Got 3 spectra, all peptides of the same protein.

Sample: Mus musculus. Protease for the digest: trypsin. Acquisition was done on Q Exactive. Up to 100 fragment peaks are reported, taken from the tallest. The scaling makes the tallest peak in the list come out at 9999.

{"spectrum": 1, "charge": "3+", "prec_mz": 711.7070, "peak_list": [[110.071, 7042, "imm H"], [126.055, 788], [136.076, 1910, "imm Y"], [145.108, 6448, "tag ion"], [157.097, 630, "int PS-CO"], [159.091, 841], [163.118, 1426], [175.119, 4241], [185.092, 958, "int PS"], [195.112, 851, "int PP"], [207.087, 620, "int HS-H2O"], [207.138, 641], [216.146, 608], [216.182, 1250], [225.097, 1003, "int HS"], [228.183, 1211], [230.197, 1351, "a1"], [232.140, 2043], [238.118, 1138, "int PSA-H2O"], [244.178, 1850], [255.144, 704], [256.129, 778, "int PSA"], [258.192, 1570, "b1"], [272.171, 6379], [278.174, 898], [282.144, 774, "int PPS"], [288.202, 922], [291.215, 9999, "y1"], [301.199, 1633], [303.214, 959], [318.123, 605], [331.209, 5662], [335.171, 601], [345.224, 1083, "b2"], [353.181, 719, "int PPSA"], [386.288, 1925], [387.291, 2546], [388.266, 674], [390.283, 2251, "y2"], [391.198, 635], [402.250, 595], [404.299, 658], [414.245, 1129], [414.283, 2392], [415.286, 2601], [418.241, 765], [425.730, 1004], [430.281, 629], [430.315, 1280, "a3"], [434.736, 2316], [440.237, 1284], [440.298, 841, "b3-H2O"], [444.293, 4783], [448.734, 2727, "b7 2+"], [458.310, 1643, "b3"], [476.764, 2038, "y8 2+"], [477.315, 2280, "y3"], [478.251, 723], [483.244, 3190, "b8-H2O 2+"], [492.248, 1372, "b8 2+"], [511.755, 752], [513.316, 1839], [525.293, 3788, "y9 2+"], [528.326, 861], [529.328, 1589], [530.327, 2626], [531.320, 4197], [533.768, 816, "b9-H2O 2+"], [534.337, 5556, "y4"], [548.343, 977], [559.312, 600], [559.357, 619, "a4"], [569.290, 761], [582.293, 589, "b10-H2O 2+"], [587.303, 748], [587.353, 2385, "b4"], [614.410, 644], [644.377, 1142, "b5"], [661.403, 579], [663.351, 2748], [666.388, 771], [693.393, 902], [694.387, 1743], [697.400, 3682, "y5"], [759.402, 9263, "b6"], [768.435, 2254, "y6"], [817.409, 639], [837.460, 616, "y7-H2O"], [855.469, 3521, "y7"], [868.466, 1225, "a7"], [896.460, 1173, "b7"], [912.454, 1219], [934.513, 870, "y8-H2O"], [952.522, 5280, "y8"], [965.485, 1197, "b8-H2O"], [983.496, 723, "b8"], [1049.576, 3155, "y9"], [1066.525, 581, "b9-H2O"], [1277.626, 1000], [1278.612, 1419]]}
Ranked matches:
- [iTRAQ4plex]-LSLEGDHSTPPSAYGSVK[iTRAQ4plex] (secure, 99%)

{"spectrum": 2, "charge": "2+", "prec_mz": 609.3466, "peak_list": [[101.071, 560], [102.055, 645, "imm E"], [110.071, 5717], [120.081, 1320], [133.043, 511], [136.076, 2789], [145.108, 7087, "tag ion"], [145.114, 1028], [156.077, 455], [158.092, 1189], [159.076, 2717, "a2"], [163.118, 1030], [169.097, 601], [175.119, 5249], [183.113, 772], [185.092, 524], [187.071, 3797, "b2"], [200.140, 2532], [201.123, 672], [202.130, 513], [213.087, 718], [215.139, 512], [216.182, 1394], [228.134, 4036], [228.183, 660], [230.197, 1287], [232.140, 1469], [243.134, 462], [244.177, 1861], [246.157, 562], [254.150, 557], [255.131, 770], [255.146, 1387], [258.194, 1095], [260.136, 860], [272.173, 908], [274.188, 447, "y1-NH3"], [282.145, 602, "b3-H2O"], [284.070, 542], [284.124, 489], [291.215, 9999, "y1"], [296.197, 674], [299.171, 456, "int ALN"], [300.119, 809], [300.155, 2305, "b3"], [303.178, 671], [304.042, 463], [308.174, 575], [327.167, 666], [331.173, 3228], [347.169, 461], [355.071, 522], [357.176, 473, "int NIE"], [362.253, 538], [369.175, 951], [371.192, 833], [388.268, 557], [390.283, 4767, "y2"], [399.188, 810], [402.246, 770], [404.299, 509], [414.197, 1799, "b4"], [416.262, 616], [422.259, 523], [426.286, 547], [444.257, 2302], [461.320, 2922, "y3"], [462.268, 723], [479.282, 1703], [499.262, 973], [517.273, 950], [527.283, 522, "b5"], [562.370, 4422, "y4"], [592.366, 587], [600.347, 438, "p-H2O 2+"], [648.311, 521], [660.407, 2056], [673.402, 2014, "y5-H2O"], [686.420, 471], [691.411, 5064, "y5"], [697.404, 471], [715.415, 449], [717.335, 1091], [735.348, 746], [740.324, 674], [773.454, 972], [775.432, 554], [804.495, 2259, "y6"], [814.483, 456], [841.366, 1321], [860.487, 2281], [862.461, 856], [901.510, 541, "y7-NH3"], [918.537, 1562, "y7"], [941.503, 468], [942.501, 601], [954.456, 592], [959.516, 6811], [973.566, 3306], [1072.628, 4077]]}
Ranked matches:
- DALNIETAVK[iTRAQ4plex] (secure, 99%)

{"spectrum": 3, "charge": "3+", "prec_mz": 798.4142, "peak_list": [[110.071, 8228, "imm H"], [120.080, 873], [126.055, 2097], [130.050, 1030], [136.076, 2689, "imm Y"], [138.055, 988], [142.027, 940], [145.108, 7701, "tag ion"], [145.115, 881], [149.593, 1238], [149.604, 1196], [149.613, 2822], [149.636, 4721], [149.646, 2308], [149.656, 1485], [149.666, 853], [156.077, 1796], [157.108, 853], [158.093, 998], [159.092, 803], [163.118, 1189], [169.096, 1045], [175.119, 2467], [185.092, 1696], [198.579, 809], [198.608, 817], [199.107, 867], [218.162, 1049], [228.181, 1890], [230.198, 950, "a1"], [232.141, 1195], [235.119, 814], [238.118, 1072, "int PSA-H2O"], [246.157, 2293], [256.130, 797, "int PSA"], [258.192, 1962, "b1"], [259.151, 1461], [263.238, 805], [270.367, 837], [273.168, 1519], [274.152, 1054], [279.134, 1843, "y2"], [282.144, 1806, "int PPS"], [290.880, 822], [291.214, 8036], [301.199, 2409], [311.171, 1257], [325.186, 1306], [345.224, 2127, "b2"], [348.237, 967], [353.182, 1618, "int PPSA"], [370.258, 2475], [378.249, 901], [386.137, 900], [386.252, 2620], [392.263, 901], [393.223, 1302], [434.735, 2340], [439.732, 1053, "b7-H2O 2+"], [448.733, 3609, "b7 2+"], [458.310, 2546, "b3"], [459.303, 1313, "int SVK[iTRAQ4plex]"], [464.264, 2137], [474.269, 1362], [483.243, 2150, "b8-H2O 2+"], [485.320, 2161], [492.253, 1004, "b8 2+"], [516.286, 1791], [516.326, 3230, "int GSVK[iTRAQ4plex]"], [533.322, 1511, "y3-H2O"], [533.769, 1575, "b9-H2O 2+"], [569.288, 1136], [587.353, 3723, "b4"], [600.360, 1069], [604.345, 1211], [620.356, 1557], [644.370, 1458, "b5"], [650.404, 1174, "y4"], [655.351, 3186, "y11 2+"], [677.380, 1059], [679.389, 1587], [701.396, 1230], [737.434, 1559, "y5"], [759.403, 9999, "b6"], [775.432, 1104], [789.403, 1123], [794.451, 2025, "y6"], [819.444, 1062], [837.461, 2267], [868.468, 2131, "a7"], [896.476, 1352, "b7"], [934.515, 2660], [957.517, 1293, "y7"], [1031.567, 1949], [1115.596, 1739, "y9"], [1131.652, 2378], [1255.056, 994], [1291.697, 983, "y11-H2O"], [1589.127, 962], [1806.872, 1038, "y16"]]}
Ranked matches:
- [iTRAQ4plex]-LSLEGDHSTPPSAYGSVK[iTRAQ4plex]PY (secure, 99%)

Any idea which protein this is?
Annexin A2 (Anxa2, P07356).

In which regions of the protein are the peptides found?
LSLEGDHSTPPSAYGSVK (11-28), LSLEGDHSTPPSAYGSVKPY (11-30), DALNIETAVK (38-47).

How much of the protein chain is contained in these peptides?
Of 339 residues, they cover 30 (9%).